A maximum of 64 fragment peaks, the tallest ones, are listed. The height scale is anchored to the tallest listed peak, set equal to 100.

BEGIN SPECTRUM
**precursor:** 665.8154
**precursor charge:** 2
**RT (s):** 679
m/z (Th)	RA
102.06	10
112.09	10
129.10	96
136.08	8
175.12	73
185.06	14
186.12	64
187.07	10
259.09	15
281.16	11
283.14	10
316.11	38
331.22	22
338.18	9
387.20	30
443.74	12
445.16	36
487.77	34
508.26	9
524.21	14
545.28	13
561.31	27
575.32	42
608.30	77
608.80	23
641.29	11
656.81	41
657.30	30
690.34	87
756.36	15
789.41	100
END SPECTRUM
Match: DAEELPDTERR
Estimated confidence: confident
Error: +0.1 ppm; Bond coverage: 8 of 10; Order taken from the database: P6-D7, T8-E9
Explained peaks: 175.12 -> y1; 331.22 -> y2; 561.31 -> y4; 387.20 -> y6++; 443.74 -> y7++; 508.26 -> y8++; 608.30 -> y10++; 187.07 -> b2; 316.11 -> b3; 445.16 -> b4; 756.36 -> y6-NH3; 656.81 -> p-H2O++; 657.30 -> p-NH3++; 259.09 -> internal-EE; 102.06 -> immonium E; 112.09 -> immonium R-NH3

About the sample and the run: Organism of origin: Myxococcus xanthus DK 1622. Experimental condition: strain: DK1622 derivative. Protease for the digest: trypsin. MS/MS acquired on Q Exactive.